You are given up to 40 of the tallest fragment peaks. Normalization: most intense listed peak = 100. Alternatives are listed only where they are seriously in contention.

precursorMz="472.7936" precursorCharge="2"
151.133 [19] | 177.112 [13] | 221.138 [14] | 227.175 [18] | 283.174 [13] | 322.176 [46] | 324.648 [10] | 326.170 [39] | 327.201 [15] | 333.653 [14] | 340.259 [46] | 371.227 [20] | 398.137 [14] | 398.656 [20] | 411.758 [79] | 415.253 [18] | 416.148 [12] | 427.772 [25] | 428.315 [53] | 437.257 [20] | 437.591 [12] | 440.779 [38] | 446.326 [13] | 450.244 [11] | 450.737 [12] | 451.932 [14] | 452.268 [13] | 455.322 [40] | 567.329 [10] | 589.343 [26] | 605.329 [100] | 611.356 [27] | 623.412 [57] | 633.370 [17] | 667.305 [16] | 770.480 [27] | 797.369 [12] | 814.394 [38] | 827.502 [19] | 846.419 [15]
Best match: ILLPSVFGV, probability 0.99
PTMs: none | Formula: C47H77N9O11 | Calculated mass: 943.5743 Da | Precursor error: -1.7 ppm | Intensity explained: 31% | Bond coverage: 5 of 8 | Protein match: Glycerol-3-phosphate acyltransferase 3 (GPAT3, Q53EU6) | Species: Homo sapiens | Measured neutral mass: 943.573 Da
Ion assignments:
b2: 227.175
y3: 322.176
b3: 340.259
y6: 605.329
b6: 623.412
b7: 770.480
b8: 827.502

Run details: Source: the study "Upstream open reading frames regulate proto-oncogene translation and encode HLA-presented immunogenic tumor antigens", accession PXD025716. The origin of the sample is Homo sapiens. No protease was added before measurement. Ions fragmented via CID.